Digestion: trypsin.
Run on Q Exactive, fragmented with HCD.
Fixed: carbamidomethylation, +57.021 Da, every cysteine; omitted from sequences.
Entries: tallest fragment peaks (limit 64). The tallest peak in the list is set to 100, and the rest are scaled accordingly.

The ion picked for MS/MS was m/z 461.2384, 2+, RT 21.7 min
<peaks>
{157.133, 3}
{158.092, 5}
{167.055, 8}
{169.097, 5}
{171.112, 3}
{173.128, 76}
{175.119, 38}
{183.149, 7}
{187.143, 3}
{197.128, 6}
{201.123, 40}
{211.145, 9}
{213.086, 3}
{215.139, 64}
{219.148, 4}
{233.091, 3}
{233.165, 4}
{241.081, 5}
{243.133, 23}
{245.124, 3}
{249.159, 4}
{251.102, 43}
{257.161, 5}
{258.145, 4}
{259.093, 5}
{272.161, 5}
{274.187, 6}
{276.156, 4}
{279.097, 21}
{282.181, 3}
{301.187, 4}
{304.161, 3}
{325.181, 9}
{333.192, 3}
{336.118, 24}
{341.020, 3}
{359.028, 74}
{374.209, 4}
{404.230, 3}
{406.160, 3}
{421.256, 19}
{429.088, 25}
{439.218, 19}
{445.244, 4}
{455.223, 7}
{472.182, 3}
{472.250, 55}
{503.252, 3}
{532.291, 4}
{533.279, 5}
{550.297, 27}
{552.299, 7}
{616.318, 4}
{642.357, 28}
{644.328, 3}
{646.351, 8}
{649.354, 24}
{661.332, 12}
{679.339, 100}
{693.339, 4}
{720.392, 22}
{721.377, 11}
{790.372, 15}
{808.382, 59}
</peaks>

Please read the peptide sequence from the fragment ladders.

The precursor appears at m/z 461.2384 with charge 2+; its neutral mass is 920.462 Da.

y fragments, read from the C-terminus, starting with one water and one proton (19.018):
y1 175.119: +156.101 = R
y2 274.187: +99.068 = V
y3 421.256: +147.069 = F
y4 550.297: +129.041 = E
y5 679.339: +129.042 = E
y6 808.382: +129.043 = E
Beyond the last y ion, up to the whole peptide (MH+): 113.09 = L/I

With a calculated mass of 920.460 Da, LEEEFVR is the matched peptide. Caveat: nothing in these steps tells L from I.

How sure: near certain, 99%
Ions assigned: 679.339 is y5; 215.139 is a2; 808.382 is y6; 175.119 is y1; 550.297 is y4; 243.133 is b2; 421.256 is y3; 790.372 is y6-H2O; 661.332 is y5-H2O; 274.187 is y2; 158.092 is y1-NH3; 257.161 is y2-NH3; 532.291 is y4-H2O; 404.230 is y3-NH3; 406.160 is int EEF